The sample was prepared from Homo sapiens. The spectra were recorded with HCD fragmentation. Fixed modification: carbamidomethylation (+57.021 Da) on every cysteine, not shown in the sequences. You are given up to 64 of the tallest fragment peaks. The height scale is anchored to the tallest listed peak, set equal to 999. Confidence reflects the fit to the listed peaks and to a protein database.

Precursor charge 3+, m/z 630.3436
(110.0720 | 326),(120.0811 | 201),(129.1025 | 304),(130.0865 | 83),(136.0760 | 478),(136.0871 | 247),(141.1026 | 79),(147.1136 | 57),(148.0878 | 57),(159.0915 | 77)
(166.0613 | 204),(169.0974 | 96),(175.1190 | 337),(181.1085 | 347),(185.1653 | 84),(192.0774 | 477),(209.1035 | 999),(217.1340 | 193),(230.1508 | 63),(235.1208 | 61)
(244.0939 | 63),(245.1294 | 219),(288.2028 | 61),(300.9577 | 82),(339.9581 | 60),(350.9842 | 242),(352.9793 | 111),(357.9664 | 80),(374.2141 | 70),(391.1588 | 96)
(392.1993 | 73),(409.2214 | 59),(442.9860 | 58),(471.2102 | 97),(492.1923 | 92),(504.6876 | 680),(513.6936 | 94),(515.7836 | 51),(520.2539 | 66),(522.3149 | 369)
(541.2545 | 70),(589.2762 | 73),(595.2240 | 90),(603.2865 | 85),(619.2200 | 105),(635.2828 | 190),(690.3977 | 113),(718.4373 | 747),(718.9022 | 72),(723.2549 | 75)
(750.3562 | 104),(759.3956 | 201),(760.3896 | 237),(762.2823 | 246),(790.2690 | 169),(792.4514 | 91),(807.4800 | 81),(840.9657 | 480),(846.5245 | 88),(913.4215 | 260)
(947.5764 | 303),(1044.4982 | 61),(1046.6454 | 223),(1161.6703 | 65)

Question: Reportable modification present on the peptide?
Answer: No, none.

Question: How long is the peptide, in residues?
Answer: The peptide is 16 residues long.

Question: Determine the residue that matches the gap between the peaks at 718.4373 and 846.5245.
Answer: The match is lysine (K): gap 128.0872, residue mass 128.0950.

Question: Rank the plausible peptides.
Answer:
  AHPFFQDVTKPVPHLR (prob. 0.99)

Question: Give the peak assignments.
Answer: 110.0720 imm. H; 120.0811 imm. F; 175.1190 y1; 181.1085 a2; 209.1035 b2; 217.1340 PF-28 internal; 230.1508 TK internal; 235.1208 HP internal; 244.0939 QD internal; 245.1294 PF internal; 288.2028 y2; 391.1588 FQD internal; 392.1993 PFF internal; 520.2539 PFFQ internal; 522.3149 y4; 635.2828 PFFQD internal; 718.4373 y6; 718.9022 y12^2; 840.9657 y14^2; 846.5245 y7; 947.5764 y8; 1046.6454 y9; 1161.6703 y10

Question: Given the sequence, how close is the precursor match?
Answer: Theoretical m/z 630.3442; mass error -1.0 ppm.

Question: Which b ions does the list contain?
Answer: b2.

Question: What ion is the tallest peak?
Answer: m/z 209.1035, ion b2, the first 2 residues (AH), charge 1+.

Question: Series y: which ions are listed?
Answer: y1, y2, y4, y6, y7, y8, y9, y10, y12 and y14.